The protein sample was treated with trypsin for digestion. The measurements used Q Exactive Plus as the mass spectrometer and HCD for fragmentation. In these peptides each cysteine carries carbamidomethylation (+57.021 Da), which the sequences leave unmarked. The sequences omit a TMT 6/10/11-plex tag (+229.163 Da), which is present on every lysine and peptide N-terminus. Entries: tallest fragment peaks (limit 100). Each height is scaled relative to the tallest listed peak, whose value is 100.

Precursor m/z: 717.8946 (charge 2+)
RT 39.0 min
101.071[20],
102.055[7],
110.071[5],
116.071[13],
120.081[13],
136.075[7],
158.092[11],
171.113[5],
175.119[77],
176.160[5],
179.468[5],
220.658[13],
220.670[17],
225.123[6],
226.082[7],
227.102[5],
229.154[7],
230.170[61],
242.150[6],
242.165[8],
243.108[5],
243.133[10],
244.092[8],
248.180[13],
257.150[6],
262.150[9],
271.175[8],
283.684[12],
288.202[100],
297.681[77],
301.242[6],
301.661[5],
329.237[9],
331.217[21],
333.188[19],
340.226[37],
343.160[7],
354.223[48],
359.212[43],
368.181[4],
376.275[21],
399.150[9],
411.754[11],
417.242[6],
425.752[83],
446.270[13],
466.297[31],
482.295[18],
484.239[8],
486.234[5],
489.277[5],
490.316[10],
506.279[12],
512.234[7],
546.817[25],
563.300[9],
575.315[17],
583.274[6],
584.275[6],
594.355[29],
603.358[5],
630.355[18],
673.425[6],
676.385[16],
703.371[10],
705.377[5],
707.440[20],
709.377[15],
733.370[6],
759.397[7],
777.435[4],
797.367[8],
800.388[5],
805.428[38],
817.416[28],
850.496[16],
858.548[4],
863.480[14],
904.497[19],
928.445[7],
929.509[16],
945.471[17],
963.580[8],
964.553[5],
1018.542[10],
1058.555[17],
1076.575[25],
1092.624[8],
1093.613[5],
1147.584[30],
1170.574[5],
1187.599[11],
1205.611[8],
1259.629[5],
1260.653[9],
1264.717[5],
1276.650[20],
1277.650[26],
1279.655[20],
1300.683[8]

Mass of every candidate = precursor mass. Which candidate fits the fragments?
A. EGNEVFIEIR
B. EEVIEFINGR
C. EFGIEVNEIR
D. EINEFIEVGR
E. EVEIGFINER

C, sequence EFGIEVNEIR. Matched b and y ions: 8 for A, 4 for B, 16 for C, 4 for D and 5 for E.

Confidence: high
Marked peaks: y2 at 288.202 | y1 at 175.119 | tag ion at 230.170 | b1 at 359.212 | b5 at 805.428 | b8 at 1147.584 | y9 at 1076.575 | a1 at 331.217 | b6 at 904.497 | y5 at 630.355 | y9-H2O at 1058.555 | b4 at 676.385 | y8 at 929.509 | precursor-NH3²⁺ at 709.377 | imm F at 120.081 | b2 at 506.279 | y1-NH3 at 158.092 | b7 at 1018.542 | b9 at 1260.653 | b3 at 563.300 | y2-NH3 at 271.175 | imm E at 102.055 | internal-EVN at 343.160 | y6 at 759.397 | y3 at 417.242 | a5 at 777.435